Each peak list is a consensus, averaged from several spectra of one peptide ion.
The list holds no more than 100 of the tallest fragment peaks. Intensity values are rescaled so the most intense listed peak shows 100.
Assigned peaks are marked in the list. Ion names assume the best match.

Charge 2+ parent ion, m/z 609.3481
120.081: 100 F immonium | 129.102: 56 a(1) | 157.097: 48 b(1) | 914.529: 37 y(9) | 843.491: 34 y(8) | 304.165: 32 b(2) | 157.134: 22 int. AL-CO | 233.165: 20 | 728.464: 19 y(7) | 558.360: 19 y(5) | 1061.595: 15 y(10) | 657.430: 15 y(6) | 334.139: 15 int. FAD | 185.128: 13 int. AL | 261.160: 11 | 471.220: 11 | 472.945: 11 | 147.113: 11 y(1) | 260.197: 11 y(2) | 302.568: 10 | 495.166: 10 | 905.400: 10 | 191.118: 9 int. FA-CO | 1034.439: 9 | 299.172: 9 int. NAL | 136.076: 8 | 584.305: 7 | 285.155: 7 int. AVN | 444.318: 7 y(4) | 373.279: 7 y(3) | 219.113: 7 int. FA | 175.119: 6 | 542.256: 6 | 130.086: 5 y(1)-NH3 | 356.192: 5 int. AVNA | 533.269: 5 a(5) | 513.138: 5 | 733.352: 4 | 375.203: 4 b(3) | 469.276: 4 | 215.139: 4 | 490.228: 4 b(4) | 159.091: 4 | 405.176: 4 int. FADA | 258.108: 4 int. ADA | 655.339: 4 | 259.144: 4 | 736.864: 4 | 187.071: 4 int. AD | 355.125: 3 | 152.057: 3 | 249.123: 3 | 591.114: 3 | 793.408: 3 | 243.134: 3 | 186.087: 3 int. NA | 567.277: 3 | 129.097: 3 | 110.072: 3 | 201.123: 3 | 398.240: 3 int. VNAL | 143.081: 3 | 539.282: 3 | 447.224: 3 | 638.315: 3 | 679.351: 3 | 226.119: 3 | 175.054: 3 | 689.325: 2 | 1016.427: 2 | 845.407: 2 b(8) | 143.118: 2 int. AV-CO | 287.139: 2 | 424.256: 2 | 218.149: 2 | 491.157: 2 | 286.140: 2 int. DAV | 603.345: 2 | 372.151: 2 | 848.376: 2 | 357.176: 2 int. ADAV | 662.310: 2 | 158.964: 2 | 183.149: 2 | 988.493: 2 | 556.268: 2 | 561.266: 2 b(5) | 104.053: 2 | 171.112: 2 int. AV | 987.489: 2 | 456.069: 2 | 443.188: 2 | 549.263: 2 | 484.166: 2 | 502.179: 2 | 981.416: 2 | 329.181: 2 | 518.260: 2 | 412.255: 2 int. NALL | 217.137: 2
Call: [Carbamyl]-LFADAVNALLK [very high, 99%]
Modifications: carbamylation on the N-terminus | Molecular formula: C56H92N14O16 | Calculated monoisotopic mass: 1216.6816 Da | Species: Escherichia coli | Order taken from the database: none

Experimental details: The origin of the sample is Escherichia coli. Ion dissociation was performed by HCD.